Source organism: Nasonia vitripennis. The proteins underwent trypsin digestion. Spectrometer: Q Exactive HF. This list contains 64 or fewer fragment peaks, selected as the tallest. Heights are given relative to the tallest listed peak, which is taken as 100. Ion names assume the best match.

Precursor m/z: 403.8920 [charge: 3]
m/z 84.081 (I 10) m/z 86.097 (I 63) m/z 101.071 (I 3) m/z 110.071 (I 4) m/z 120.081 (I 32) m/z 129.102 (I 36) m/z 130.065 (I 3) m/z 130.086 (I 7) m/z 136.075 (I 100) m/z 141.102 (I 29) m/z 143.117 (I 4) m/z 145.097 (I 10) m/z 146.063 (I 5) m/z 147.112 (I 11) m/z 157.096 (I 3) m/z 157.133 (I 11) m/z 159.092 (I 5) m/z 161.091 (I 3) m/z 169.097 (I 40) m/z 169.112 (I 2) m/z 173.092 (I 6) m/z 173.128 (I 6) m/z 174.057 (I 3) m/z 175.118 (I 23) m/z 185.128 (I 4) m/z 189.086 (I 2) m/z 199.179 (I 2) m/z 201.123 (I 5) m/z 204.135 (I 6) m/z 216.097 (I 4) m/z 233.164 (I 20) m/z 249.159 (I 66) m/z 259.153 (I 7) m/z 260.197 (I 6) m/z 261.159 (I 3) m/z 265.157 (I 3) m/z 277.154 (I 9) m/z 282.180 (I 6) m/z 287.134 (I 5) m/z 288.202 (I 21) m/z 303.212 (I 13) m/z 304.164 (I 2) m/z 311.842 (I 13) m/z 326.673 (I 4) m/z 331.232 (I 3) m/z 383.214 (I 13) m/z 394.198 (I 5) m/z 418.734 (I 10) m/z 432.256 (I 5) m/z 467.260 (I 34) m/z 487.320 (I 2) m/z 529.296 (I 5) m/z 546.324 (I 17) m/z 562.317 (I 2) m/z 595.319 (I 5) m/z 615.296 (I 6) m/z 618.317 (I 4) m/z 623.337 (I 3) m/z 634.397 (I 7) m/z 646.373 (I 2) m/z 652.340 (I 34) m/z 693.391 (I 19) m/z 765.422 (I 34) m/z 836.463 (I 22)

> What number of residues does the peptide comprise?
10 residues in total.

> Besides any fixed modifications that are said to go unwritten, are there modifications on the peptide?
No, none.

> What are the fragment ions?
175.118 y1 +R, 303.212 y2 +K, 432.256 y3 +E, 595.319 y4 +Y, 652.340 y5 +G, 326.673 y5²⁺, 765.422 y6 +L, 383.214 y6²⁺, 836.463 y7 +A, 418.734 y7²⁺, 467.260 y8²⁺ +P, 311.842 y8³⁺, 277.154 b2 +YL, 249.159 a2, 141.102 int. PA-CO, 157.133 int. AL-CO, 169.097 int. PA, 185.128 int. AL, 282.180 int. LPA, 84.081 imm. K-NH3, 86.097 imm. L/I, 136.075 imm. Y

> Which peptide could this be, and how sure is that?
YLPALGYEKR
Reliability: confident, 99%